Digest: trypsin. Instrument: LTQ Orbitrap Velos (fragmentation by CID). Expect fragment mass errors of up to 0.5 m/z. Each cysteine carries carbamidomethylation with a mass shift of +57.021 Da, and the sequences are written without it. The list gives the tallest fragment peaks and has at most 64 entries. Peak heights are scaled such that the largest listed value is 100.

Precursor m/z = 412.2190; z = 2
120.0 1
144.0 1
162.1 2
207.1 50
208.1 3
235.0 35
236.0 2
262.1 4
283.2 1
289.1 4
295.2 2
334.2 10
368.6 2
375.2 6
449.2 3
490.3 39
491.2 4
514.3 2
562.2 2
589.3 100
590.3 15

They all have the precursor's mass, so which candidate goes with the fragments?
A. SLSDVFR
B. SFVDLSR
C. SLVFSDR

Answer: B (SFVDLSR). The b and y ions that match come to 1 for A, 10 for B and 1 for C.

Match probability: 0.99
Fragment annotation: y5 (589.3), a2 (207.1), y4 (490.3), b2 (235.0), y5+i (590.3), b3 (334.2), y3 (375.2), y4+i (491.2), y2 (262.1), b4 (449.2), y5(2+) (295.2), y6(2+) (368.6), b5 (562.2), immonium F (120.0)